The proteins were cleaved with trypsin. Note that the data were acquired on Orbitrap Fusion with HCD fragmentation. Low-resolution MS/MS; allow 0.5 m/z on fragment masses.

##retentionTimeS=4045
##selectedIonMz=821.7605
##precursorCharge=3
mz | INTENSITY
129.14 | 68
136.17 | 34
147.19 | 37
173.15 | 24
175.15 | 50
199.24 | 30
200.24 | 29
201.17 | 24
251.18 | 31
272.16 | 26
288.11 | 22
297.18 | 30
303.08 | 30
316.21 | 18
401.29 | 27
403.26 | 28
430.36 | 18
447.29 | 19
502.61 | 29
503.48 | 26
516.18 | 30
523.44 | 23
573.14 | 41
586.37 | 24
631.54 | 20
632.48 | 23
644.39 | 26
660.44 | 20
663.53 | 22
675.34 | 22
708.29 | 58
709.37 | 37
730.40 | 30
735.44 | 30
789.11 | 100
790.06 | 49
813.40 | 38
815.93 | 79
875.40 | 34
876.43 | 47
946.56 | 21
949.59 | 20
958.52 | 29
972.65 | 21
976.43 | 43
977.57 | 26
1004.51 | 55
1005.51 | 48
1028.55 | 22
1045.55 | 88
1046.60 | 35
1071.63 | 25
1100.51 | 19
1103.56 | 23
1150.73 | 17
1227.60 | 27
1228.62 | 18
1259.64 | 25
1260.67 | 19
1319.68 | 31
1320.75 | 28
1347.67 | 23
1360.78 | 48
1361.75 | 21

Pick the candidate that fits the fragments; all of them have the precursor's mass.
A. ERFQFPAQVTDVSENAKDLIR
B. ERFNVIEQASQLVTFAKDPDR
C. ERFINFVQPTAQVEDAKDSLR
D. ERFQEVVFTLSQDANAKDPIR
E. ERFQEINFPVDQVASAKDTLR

The answer is A. Per candidate, the matched b and y ions number 23 for A, 6 for B, 3 for C, 5 for D and 6 for E.

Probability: 99%
Fragment annotation:
ion	m/z
y1	175.15
y2	288.11
y3	401.29
b6++	403.26
y4	516.18
y9++	523.44
y10++	573.14
y16+++	586.37
y5	644.39
b11++	660.44
b5	708.29
y13++	730.40
precursor-H2O+++	815.93
b15++	875.40
b7	876.43
y8	958.52
b8	1004.51
y9-NH3	1028.55
y9	1045.55
y9 isotope	1046.60
b9	1103.56
y11	1259.64
y11 isotope	1260.67
b11	1319.68
b11 isotope	1320.75
y12	1360.78
y12 isotope	1361.75